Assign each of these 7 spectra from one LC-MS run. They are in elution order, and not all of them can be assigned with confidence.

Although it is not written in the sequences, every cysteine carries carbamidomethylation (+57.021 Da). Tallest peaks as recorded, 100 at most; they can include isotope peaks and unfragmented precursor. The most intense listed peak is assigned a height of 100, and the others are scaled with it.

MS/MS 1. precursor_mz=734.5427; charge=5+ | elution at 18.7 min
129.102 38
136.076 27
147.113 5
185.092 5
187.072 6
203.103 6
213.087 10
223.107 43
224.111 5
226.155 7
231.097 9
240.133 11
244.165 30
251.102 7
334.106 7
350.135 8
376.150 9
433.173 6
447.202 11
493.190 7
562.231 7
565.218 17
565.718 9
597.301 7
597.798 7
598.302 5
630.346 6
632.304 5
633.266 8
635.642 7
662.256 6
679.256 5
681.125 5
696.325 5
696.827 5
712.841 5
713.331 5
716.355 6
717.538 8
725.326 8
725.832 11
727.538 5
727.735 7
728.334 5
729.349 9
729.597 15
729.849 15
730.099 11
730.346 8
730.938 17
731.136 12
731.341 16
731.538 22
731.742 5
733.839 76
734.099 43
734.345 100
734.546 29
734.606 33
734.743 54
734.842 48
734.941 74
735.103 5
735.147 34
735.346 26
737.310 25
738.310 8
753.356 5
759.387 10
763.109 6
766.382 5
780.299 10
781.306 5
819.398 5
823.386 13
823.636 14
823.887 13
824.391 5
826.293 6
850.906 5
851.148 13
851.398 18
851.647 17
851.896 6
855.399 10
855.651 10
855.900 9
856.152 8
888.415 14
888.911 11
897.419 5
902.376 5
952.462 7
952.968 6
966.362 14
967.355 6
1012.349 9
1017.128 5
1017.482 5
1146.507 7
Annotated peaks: p(5+) M+2 = 734.941, p(5+) M+1 = 734.743, a2 = 223.107, y1-H2O = 129.102, p(5+) M+3 = 735.147, y2 = 244.165, p(5+) = 734.546, immonium Y = 136.076, b6 = 737.310, p-NH3(5+) M+2 = 731.538, p-H2O(5+) = 730.938, p-NH3(5+) M+1 = 731.341, p-NH3(5+) = 731.136, y6 = 759.387, b6 M+1 = 738.310, y9 = 1146.507, y15(2+) = 952.462, y2-H2O = 226.155, b2 = 251.102, y15(2+) M+1 = 952.968, y5 = 630.346, y1 = 147.113, p-NH3(5+) M+3 = 731.742, y12(2+) = 766.382, y8 = 1017.482, a2 M+1 = 224.111
Candidate: SYQKN[Deamidated]DWRDAEENKKEDKEKEEEEEEKPK
Probability correct: 55%
Could also be: SYQ[Deamidated]KNDWRDAEENKKEDKEKEEEEEEKPK [30%]
The fragments leave the site open.
Species: Homo sapiens

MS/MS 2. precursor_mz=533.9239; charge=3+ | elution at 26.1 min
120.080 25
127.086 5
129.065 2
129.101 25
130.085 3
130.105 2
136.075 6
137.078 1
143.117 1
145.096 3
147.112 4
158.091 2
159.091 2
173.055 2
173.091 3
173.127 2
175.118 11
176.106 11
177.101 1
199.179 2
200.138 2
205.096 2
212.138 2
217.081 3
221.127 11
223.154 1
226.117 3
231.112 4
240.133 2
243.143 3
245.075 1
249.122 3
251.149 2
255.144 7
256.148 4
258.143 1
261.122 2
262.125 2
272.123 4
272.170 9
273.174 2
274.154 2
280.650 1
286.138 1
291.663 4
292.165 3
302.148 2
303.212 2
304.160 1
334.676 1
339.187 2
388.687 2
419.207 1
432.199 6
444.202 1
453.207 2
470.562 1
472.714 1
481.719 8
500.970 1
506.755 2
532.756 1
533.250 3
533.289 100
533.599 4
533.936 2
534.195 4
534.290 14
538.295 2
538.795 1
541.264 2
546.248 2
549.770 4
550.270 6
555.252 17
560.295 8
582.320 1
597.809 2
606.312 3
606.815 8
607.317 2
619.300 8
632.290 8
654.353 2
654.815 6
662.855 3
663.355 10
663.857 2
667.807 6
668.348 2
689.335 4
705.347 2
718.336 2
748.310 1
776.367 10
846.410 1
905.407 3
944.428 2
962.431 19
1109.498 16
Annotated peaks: immonium F = 120.080, y8 = 962.431, y9(2+) = 555.252, y9 = 1109.498, y1 = 175.118, y6 = 776.367, y2 = 272.170, y10(2+) = 619.300, y4 = 560.295, y8(2+) = 481.719, y2-NH3 = 255.144, y11(2+) = 654.815, y3 = 432.199, y5 = 689.335, y7 = 905.407, int TA = 173.091, int ES = 217.081, int TA-CO = 145.096, int FG = 205.096, y2 M+1 = 273.174, y1-NH3 = 158.091, y12(2+) = 705.347, y6(2+) = 388.687, y7(2+) = 453.207, y9-H2O(2+) = 546.248, y8-H2O = 944.428, int AK = 200.138, int EK-H2O = 240.133, int EK = 258.143, y12(3+) = 470.562, int FG-CO = 177.101, y4(2+) = 280.650, y7-H2O(2+) = 444.202, y8-H2O(2+) = 472.714
Candidate: [Carbamyl]-FTAKFGESEKCPR
Probability correct: 99%
Formula: C69H106N20O22S; Bond coverage: 12 of 12; Species: Homo sapiens

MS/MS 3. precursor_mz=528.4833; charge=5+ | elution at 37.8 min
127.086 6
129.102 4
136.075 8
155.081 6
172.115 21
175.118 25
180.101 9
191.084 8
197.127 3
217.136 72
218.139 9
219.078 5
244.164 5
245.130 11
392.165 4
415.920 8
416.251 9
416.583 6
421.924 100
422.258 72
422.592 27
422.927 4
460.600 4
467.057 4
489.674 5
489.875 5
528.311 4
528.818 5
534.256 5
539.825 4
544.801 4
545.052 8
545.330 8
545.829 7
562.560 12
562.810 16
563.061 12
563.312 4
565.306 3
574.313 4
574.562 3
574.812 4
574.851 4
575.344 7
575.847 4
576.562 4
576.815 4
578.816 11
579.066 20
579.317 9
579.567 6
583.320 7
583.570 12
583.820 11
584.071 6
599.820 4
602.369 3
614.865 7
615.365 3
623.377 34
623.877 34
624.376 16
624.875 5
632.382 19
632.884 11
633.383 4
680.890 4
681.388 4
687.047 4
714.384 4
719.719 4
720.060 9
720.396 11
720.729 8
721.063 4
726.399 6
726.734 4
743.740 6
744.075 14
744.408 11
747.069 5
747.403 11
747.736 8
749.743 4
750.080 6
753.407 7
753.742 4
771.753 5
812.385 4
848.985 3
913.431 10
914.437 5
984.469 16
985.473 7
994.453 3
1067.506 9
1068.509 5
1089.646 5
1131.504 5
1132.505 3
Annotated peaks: y11(3+) = 421.924, y11(3+) M+1 = 422.258, a2 = 217.136, y11-H2O(2+) M+1 = 623.877, y11-H2O(2+) = 623.377, y11(3+) M+2 = 422.592, y1 = 175.118, y11(2+) = 632.382, y11-H2O(2+) M+2 = 624.376, y11(2+) M+1 = 632.884, b2 = 245.130, b8-H2O = 913.431, a2 M+1 = 218.139, int M[Oxidation]A-CO = 191.084, y10-NH3(2+) = 575.344, y20(3+) M+1 = 750.080, int PG = 155.081, int PG-CO = 127.086, int M[Oxidation]A = 219.078, y11-H2O(2+) M+3 = 624.875, b8-H2O M+1 = 914.437, b3 = 392.165, y12-H2O(2+) = 680.890, y10-H2O(2+) = 574.851, y9-NH3(2+) = 539.825, y12-H2O(2+) M+1 = 681.388, y11(2+) M+2 = 633.383, y20(3+) = 749.743, y11(3+) M+3 = 422.927, y10-NH3(2+) M+1 = 575.847
Candidate: MIM[Oxidation]ATNRPDTLDPALLRPGRLDR
Probability correct: 90%
Formula: C111H192N36O34S2; Bond coverage: 4 of 22; Species: Homo sapiens

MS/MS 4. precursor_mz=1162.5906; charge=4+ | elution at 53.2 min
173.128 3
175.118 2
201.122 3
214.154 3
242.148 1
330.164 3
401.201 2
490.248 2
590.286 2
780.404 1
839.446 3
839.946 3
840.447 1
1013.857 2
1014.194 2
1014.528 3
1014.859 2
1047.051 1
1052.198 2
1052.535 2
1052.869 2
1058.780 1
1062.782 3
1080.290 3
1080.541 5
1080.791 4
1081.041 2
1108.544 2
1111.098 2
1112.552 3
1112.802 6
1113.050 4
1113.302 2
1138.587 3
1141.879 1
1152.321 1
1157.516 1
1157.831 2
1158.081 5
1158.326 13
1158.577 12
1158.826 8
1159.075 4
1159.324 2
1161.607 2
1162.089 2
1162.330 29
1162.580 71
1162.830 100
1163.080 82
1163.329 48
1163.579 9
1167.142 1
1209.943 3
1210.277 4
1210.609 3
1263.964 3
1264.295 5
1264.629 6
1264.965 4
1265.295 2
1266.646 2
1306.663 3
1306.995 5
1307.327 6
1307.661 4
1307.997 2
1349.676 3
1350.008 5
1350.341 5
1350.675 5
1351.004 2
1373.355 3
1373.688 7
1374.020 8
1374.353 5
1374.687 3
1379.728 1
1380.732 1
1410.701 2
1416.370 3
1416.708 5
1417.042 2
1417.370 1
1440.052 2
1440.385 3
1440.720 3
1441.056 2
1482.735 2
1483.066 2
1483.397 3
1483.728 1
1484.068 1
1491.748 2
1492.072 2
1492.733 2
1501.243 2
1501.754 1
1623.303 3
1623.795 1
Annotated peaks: p(4+) M+2 = 1162.830, p(4+) M+3 = 1163.080, p(4+) M+1 = 1162.580, p(4+) = 1162.330, p-NH3(4+) M+1 = 1158.326, p-NH3(4+) M+2 = 1158.577, p-NH3(4+) M+3 = 1158.826, y34(3+) M+2 = 1374.020, y34(3+) M+1 = 1373.688, y31(3+) M+2 = 1264.629, y32(3+) M+2 = 1307.327, y32(3+) M+1 = 1306.995, y31(3+) M+1 = 1264.295, y33(3+) M+2 = 1350.341, y34(3+) M+3 = 1374.353, y33(3+) M+3 = 1350.675, y33(3+) M+1 = 1350.008, p-NH3(4+) = 1158.081, y31(3+) M+3 = 1264.965, y32(3+) M+3 = 1307.661, b3 = 330.164, a2 = 173.128, y34(3+) = 1373.355, y14(2+) = 839.446, y33(3+) = 1349.676, y31(3+) = 1263.964, b2 = 201.122, y14(2+) M+1 = 839.946, y37(3+) M+2 = 1483.397, y32(3+) = 1306.663, y25(3+) M+2 = 1014.528, y1 = 175.118, b4 = 401.201, y37(3+) M+1 = 1483.066, y25(3+) = 1013.857, y26(3+) M+2 = 1052.869, y37(3+) = 1482.735, y26(3+) M+1 = 1052.535, y26(3+) = 1052.198, y25(3+) M+3 = 1014.859, p-H2O(4+) = 1157.831, y10(2+) = 590.286, y25(3+) M+1 = 1014.194, y8(2+) = 490.248, y37(3+) M+3 = 1483.728, y14(2+) M+2 = 840.447, b19(2+) = 1157.516, y20(2+) = 1167.142
Candidate: SLEAQAEKYSQKEDRYEEEIKVLSDKLKEAETRAEFAER picked at isotope +1
Probability correct: 85%
Could also be: SLEAQAEKYSQ[Deamidated]KEDRYEEEIKVLSDKLKEAETRAEFAER [5%]
Deamidation and a 13C precursor both add about 1 Da.
Formula: C200H321N55O72; Bond coverage: 14 of 38; Species: Homo sapiens

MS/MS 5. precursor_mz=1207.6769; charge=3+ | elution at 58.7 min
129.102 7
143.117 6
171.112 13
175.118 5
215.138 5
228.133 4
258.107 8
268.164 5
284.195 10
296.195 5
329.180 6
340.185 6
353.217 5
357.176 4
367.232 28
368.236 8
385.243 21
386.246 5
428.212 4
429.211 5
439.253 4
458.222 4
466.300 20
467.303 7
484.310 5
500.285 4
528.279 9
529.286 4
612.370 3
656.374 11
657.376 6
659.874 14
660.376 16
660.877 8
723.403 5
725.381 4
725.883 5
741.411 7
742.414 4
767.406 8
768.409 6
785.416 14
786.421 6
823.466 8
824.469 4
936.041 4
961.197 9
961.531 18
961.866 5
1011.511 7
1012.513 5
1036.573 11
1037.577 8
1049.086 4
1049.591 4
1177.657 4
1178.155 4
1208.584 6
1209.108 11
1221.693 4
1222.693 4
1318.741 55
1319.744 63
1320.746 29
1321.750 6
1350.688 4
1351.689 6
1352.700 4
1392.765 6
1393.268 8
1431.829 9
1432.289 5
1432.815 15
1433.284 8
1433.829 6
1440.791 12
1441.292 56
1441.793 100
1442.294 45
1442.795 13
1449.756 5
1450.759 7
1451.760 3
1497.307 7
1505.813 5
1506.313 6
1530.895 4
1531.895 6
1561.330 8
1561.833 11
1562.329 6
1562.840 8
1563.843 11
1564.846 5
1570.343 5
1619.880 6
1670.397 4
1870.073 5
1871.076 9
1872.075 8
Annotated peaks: b27-H2O(2+) M+1 = 1441.793, y12 M+1 = 1319.744, b27-H2O(2+) = 1441.292, y12 = 1318.741, b27-H2O(2+) M+2 = 1442.294, y12 M+2 = 1320.746, b4-H2O = 367.232, b4 = 385.243, b5-H2O = 466.300, y12(2+) M+1 = 660.376, y12(2+) = 659.874, b2 = 171.112, b27-H2O(2+) M+3 = 1442.795, y26(2+) = 1440.791, y9 = 1036.573, int PPSFVK = 656.374, b3 = 284.195, int PPSFV = 528.279, y17 M+1 = 1871.076, y13 = 1431.829, int QE = 258.107, y12(2+) M+2 = 660.877, y9 M+1 = 1037.577, b4-H2O M+1 = 368.236, y7 = 823.466, y17 M+2 = 1872.075, b7 = 741.411, b5-H2O M+1 = 467.303, int TVQ = 329.180, a2 = 143.117, y14 M+1 = 1531.895, int EPL = 340.185, int PPSFVK M+1 = 657.376, y12 M+3 = 1321.750, y1 = 175.118, int PPSF = 429.211, y17 = 1870.073, b5 = 484.310, b7-H2O = 723.403, b4 M+1 = 386.246, int LPG = 268.164, int LT = 215.138, y26-NH3(2+) = 1432.289, int PLEV = 439.253, int TVQE = 458.222, y11 M+1 = 1222.693, y11 = 1221.693, int PPSFV M+1 = 529.286, y7 M+1 = 824.469, y14 = 1530.895, int VQ = 228.133, int VQE = 357.176, b7 M+1 = 742.414, b6 = 612.370
Candidate: AVLTVQEPPSFVKEPEPLEVLPGKNVTFTSVIR
Probability correct: 99%
Formula: C167H270N40O49; Bond coverage: 14 of 32; Species: Homo sapiens

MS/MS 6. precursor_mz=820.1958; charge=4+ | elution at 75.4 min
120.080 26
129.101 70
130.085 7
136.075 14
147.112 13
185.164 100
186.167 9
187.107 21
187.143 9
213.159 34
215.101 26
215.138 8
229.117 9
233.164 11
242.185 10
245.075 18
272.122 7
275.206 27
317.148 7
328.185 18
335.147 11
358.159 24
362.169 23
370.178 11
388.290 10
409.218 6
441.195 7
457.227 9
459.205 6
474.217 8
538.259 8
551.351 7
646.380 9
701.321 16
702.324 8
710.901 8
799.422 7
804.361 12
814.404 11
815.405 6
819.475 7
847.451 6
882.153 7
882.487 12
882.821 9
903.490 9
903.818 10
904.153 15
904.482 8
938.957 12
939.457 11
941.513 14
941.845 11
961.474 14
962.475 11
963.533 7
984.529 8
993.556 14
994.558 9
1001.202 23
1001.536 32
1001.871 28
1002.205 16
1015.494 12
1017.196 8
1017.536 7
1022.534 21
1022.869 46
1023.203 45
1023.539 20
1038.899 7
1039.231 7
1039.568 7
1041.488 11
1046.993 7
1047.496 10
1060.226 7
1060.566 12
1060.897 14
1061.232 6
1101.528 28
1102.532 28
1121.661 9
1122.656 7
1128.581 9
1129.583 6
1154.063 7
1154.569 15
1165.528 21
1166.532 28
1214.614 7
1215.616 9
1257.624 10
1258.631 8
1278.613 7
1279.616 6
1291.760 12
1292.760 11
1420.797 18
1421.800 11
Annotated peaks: a2 = 185.164, y1-H2O = 129.101, y26(3+) M+1 = 1022.869, y26(3+) M+2 = 1023.203, b2 = 213.159, y2 = 275.206, int LDE = 358.159, y26(3+) = 1022.534, y26(3+) M+3 = 1023.539, y12 = 1420.797, b3 = 328.185, y23(3+) M+2 = 904.153, y8 = 993.556, y27(3+) M+2 = 1060.897, immonium Y = 136.075, y1 = 147.112, y27(3+) M+1 = 1060.566, y11 = 1291.760, y12 M+1 = 1421.800, y11 M+1 = 1292.760, y23(3+) M+1 = 903.818, y3 = 388.290, y8 M+1 = 994.558, a2 M+1 = 186.167, y11(2+) = 646.380, y23(3+) = 903.490, b4 = 457.227, y12(2+) = 710.901, y23(3+) M+3 = 904.482, y1-NH3 = 130.085, y4 = 551.351, y27(3+) = 1060.226, y27(3+) M+3 = 1061.232, int DELT = 459.205
Candidate: VLDELTLARTDLEM[Oxidation]QIEGLKEELAYLKK
Probability correct: 99%
Formula: C145H245N35O48S; Bond coverage: 12 of 27; Species: Homo sapiens

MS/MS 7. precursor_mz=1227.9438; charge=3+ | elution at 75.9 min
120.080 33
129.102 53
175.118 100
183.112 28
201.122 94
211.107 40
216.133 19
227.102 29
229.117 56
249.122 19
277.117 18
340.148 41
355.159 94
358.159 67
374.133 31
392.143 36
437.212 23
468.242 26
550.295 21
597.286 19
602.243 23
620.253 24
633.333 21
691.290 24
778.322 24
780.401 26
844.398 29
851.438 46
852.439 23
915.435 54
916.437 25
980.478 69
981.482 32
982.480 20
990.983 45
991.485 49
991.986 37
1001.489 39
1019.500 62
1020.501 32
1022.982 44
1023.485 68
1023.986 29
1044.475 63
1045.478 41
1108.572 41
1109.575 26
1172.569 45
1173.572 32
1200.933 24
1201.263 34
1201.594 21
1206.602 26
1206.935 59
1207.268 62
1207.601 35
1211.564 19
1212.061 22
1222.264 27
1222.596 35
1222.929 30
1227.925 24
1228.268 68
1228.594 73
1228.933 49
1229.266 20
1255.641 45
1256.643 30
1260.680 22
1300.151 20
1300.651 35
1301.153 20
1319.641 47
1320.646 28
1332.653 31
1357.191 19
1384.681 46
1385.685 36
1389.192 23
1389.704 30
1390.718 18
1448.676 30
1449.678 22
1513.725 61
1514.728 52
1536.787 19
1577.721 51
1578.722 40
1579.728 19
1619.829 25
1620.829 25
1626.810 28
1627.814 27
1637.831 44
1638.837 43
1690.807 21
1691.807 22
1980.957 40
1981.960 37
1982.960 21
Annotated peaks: y1 = 175.118, a2 = 201.122, int PEQ = 355.159, p(3+) M+2 = 1228.594, y8-CH4SO = 980.478, p(3+) M+1 = 1228.268, y16(2+) M+1 = 1023.485, b3 = 358.159, y8 = 1044.475, b9 = 1019.500, p-CH4SO(3+) M+2 = 1207.268, y12-CH4SO = 1513.725, p-CH4SO(3+) M+1 = 1206.935, b2 = 229.117, y7 = 915.435, y12-CH4SO M+1 = 1514.728, y12 = 1577.721, p(3+) M+3 = 1228.933, y16-CH4SO(2+) M+1 = 991.485, y10 = 1319.641, y7-CH4SO = 851.438, y11-CH4SO = 1384.681, y16-CH4SO(2+) = 990.983, y9 = 1172.569, y10-CH4SO = 1255.641, b14 = 1637.831, y16(2+) = 1022.982, b14 M+1 = 1638.837, y9-CH4SO = 1108.572, y8 M+1 = 1045.478, b3-H2O = 340.148, y12 M+1 = 1578.722, y16-CH4SO = 1980.957, b2-H2O = 211.107, b9-H2O = 1001.489, y16-CH4SO M+1 = 1981.960, y16-CH4SO(2+) M+2 = 991.986, int EFD = 392.143, y11-CH4SO M+1 = 1385.685, p-CH4SO(3+) M+3 = 1207.601, p-NH3(3+) M+1 = 1222.596, immonium F = 120.080, b9 M+1 = 1020.501, y8-CH4SO M+1 = 981.482, y9 M+1 = 1173.572, int EFD-H2O = 374.133, y10-CH4SO M+1 = 1256.643, y11 = 1448.676, p-NH3(3+) M+2 = 1222.929, y6 = 844.398, y16(2+) M+2 = 1023.986, int PE = 227.102, y13-CH4SO = 1626.810, y10 M+1 = 1320.646, p-NH3(3+) = 1222.264, y13-CH4SO M+1 = 1627.814, y9-CH4SO M+1 = 1109.575, y6-CH4SO = 780.401, int PEQI = 468.242, p-CH4SO(3+) = 1206.602, y7 M+1 = 916.437, b14-H2O = 1619.829, b14-H2O M+1 = 1620.829, b7 = 778.322, b5 = 620.253, b6 = 691.290, p(3+) = 1227.925, b5-H2O = 602.243, y7-CH4SO M+1 = 852.439, y3 = 437.212, y11 M+1 = 1449.678, b11 = 1260.680, y13 M+1 = 1691.807, y19(2+) M+1 = 1212.061, y16-CH4SO M+2 = 1982.960, y13 = 1690.807, y5-CH4SO = 633.333, y4 = 550.295, y8-CH4SO M+2 = 982.480, b13 = 1536.787, y19(2+) = 1211.564, y12 M+2 = 1579.728, int PEQIE = 597.286, int SK = 216.133, int FT = 249.122, int EF = 277.117
Candidate: EVEFDASKIKIEFTPEQIEEFKEAFM[Oxidation]LFDR
Probability correct: 99%
Formula: C169H253N37O53S; Bond coverage: 20 of 29; Species: Homo sapiens

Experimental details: This sample is of Homo sapiens origin. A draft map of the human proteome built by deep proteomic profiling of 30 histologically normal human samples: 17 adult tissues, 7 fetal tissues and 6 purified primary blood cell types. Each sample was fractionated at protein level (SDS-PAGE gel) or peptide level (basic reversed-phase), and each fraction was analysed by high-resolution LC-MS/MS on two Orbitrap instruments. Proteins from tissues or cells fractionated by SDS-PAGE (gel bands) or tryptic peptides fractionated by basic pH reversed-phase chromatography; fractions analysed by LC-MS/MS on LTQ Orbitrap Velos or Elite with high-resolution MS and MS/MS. Conditions of this sample: clinical group: histologically normal; time: fetal; material: heart; extract: basic reversed-phase peptide fractionation; method: basic reversed-phase fractionation, LTQ Orbitrap Elite; fraction: 18. Proteolysis was carried out with trypsin. Fragmentation | HCD.